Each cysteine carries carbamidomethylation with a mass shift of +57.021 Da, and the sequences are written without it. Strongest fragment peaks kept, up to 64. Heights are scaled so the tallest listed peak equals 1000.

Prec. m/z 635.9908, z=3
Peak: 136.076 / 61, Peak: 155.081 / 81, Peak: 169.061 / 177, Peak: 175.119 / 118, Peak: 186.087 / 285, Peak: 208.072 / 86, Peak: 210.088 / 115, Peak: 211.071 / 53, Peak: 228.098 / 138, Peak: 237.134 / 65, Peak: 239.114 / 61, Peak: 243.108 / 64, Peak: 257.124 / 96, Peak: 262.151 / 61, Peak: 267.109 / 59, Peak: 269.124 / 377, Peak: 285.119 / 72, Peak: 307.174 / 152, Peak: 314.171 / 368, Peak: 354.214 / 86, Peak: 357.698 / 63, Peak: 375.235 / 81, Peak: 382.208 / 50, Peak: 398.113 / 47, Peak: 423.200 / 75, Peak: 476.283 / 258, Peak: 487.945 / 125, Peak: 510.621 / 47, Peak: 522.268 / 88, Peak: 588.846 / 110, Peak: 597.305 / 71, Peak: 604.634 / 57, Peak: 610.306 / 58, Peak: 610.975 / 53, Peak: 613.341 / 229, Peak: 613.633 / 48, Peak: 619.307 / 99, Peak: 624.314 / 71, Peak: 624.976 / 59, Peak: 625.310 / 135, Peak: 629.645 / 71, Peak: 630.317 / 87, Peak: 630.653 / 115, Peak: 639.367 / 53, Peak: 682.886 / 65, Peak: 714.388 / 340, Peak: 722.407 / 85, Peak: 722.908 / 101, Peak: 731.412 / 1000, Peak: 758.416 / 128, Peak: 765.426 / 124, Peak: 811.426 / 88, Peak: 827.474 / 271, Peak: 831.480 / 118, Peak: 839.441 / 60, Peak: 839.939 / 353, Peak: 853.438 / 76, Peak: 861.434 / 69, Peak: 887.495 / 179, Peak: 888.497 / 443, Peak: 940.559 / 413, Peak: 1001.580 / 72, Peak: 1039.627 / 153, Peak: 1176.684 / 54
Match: (ac)-GQGCPSTHVLLTHTISR (99%)
Elemental formula: C80H132N26O26S
Calculated mass: 1904.9527 Da
From protein: Tumor necrosis factor (TNF, P01375)
Residues: 142-158
Neutral mass: 1904.951 Da
Residues whose order the peaks leave open: G1-Q2
Explained peaks: 175.119 y1, 186.087 int(QG), 210.088 b2-18, 211.071 b2-17, 228.098 b2, 237.134 int(HV), 239.114 int(TH), 257.124 a3, 262.151 y2, 267.109 b3-18, 285.119 b3, 307.174 y5^2+, 357.698 y6^2+, 375.235 y3, 423.200 int(PSTH), 476.283 y4, 522.268 int(PSTHV), 588.846 y10^2+, 613.341 y5, 630.317 precursor-17^3+, 630.653 precursor-17^3+ 13C, 639.367 y11^2+, 682.886 y12^2+, 714.388 y6, 722.407 y13-18^2+, 722.908 y13-18^2+ 13C, 731.412 y13^2+, 811.426 y14^2+, 827.474 y7, 839.939 y15^2+, 940.559 y8, 1039.627 y9, 1176.684 y10

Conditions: The sample comes from Homo sapiens. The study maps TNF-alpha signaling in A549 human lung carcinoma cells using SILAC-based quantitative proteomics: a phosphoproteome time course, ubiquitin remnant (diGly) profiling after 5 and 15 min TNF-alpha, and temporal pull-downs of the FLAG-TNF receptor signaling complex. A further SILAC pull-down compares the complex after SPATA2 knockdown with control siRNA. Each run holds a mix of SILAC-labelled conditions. The sample: strain: A549; material: cells; treatment: TNF-alpha; extract: FLAG-TNF receptor complex pull-down, in-gel digestion; method: SILAC labelling; fraction: 8. The enzyme used for digestion was trypsin. The experiment used HCD for fragmentation.